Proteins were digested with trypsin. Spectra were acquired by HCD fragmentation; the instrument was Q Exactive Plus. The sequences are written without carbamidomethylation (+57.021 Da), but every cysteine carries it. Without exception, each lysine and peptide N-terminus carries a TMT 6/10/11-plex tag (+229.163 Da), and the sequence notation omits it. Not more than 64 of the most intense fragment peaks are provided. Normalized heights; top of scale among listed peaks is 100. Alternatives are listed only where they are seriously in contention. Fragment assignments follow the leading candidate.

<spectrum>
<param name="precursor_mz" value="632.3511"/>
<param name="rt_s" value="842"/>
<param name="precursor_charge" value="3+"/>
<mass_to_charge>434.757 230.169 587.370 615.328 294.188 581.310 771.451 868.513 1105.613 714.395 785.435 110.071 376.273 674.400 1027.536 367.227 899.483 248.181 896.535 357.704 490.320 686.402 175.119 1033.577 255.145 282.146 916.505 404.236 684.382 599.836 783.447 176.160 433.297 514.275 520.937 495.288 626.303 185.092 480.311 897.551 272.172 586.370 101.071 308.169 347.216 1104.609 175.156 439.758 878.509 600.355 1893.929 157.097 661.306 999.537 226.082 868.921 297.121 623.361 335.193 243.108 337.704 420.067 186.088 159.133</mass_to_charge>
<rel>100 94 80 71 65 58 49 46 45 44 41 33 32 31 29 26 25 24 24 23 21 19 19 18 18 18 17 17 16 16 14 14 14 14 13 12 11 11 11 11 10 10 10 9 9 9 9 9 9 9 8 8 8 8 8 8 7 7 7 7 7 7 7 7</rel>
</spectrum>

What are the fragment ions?
y1+ +K (376.273) | y2+ +G (433.297) | y3+ +G (490.320) | y4+ +P (587.370) | y4++ (294.188) | y5+ +S (674.400) | y5++ (337.704) | y6+ +P (771.451) | y7+ +P (868.513) | y7++ (434.757) | b2+ +SS (404.236) | b4+ +PN (615.328) | b5+ +V (714.395) | b6+ +A (785.435) | b7+ +N (899.483) | b8+ +Q (1027.536) | a5+ (686.402) | a8+ (999.537) | int. SP-CO (157.097) | int. SP (185.092) | int. AN (186.088) | int. NQ (243.108) | int. PPS (282.146) | imm(Q) (101.071) | intact tag (230.169)

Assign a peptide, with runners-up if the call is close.
SSPNVANQPPSPGGK (secure)

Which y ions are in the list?
y1, y2, y3, y4, y5, y6 and y7.

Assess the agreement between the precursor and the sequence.
Calculated m/z: 632.3511; error: 0.0 ppm.

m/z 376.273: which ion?
Assignment for m/z 376.273: y1+, i.e. the last residue (K), charge 1+.

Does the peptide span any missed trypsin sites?
Count: 0.